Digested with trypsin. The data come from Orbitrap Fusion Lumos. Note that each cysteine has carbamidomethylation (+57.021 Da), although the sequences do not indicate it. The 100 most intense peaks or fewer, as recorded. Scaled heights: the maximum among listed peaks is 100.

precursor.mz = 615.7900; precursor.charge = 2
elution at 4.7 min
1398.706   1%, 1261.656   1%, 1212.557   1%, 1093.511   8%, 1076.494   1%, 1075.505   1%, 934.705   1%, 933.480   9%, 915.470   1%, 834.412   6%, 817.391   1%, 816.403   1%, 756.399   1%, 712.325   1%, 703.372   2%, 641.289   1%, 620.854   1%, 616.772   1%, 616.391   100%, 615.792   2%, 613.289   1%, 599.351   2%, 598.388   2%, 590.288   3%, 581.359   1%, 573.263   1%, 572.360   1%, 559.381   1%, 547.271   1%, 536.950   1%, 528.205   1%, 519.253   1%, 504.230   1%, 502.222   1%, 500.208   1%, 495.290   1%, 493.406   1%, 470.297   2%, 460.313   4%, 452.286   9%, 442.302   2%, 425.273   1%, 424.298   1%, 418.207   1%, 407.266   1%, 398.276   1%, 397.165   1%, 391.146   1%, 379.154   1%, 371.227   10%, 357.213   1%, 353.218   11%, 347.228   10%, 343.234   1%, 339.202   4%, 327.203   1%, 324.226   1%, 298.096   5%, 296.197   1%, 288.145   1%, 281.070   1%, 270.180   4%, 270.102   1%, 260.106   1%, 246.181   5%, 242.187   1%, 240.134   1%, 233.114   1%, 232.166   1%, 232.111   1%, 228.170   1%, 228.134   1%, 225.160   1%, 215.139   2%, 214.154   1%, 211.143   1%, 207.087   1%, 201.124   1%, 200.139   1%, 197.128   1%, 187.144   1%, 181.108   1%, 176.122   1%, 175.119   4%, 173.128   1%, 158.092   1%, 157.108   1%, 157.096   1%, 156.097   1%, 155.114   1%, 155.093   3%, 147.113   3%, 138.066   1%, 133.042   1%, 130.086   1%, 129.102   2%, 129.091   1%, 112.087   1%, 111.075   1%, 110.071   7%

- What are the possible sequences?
  HCVMIATAGDR
Estimated probability: 0.99

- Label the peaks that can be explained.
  {"110.071": "Imm-H", "111.075": "Imm-H M+1", "112.087": "Imm-R-NH3", "133.042": "Imm-C(cam)", "157.108": "y1-H2O", "158.092": "y1-NH3", "175.119": "y1", "176.122": "y1 M+1", "270.102": "a2", "298.096": "b2", "357.213": "int IATA", "379.154": "b3-H2O", "391.146": "int CVM", "397.165": "b3", "418.207": "y4", "500.208": "a4", "502.222": "y5-NH3", "504.230": "int CVMI", "519.253": "y5", "528.205": "b4", "573.263": "y6-NH3", "590.288": "y6", "613.289": "a5", "615.792": "precursor++", "641.289": "b5", "703.372": "y7", "712.325": "b6", "816.403": "y8-H2O", "817.391": "y8-NH3", "834.412": "y8", "915.470": "y9-H2O", "933.480": "y9", "1075.505": "y10-H2O", "1076.494": "y10-NH3", "1093.511": "y10"}

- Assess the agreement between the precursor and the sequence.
  That is an error of +0.8 ppm, since the calculated m/z is 615.7895.